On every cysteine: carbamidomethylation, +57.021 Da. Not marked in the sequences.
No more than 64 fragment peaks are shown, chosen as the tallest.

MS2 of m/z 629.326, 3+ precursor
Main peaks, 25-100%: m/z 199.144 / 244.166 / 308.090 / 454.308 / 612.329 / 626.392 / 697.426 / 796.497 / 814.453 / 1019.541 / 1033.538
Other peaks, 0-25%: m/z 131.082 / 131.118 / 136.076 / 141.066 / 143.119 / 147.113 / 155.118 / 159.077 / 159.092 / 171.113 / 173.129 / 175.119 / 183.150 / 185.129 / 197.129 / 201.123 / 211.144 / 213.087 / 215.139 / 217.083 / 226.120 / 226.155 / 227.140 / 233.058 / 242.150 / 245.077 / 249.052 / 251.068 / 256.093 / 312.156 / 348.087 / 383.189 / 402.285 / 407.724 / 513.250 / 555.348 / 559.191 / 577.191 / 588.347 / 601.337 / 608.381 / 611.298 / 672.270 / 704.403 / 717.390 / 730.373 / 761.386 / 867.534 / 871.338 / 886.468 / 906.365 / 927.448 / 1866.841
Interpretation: TDECAIESIAVAATPIPK
Probability correct: 0.99
Not ruled out: none found
Intensity explained: 35%; Backbone bonds with an ion: 11 of 17; Protein: Dipeptidyl peptidase 1 (CTSC, P53634); Residues: 445-462; Protein's organism: Homo sapiens; Order not fixed by the main ion series: T1-D2, E3-A5, I6-S8, P15-I16
Assigned peaks: 147.113 y1; 217.083 b2; 226.155 y2-H2O; 227.140 y2-NH3; 242.150 internal-AVA; 244.166 y2; 454.308 y4; 555.348 y5; 559.191 b5-H2O; 577.191 b5; 608.381 y6-H2O; 626.392 y6; 672.270 b6-H2O; 697.426 y7; 796.497 y8; 867.534 y9; 906.365 b8

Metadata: Organism: Homo sapiens. Recorded for this sample: material: colon mucosa biopsy; clinical group: rheumatoid arthritis, gastrointestinal healthy; method: label-free LC-MS/MS, Q Exactive Plus, positive DDA. Tandem mass spectra were obtained by HCD.